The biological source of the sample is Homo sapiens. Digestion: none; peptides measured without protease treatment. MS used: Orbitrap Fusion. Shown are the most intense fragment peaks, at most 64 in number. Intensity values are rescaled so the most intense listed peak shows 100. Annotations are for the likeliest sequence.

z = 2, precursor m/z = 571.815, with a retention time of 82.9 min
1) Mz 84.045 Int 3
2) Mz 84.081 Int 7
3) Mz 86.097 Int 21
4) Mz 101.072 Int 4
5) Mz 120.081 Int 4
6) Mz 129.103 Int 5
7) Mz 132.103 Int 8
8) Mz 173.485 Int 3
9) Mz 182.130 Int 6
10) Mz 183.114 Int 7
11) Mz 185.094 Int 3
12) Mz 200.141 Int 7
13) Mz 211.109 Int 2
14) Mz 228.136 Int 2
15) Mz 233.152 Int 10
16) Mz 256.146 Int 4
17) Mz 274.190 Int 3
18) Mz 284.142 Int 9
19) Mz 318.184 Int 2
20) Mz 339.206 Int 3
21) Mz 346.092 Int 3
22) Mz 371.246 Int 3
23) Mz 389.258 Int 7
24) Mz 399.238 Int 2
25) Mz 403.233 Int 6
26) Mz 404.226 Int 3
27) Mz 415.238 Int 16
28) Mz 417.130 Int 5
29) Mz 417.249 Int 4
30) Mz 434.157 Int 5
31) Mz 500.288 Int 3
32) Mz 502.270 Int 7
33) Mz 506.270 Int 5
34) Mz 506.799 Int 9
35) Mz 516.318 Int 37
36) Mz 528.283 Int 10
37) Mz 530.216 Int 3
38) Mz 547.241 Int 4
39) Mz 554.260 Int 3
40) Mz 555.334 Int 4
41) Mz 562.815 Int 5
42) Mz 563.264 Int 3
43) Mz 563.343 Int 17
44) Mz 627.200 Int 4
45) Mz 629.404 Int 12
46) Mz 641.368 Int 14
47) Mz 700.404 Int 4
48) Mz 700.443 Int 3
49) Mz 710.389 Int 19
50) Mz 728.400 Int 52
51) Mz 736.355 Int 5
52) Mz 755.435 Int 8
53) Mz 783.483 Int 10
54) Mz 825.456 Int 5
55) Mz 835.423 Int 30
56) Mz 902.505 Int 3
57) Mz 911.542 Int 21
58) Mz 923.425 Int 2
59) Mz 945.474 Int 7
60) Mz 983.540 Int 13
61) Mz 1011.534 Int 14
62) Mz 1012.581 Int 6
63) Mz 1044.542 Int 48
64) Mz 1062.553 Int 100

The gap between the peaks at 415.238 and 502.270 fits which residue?
The residue matching the gap of 87.032 is serine (S), residue mass 87.032.

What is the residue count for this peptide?
Number of residues: 9.

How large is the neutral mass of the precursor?
(m/z − 1.00728) × 2 = 1141.615 Da.

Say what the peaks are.
b6 = 728.400, imm L/I = 86.097, b6-H2O = 710.389, y3 = 415.238, b5 = 641.368, b8 = 1011.534, a8 = 983.540, b4 = 528.283, y1 = 132.103, y4 = 502.270, b8++ = 506.270, precursor-H2O++ = 562.815, b7 = 825.456, a6 = 700.404, a3 = 371.246, imm E-H2O = 84.045, b7-H2O++ = 404.226, a4 = 500.288, b3 = 399.238, y2 = 318.184

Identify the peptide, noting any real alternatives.
RLEEISPWL - very strong, 99%
Looks chimeric with: KLFPSPLQTL, charge 2, m/z 572.34; its peaks: y2 = 233.152, b3 = 389.258, y7 = 755.435, b7 = 783.483, y8 = 902.505, b8 = 911.542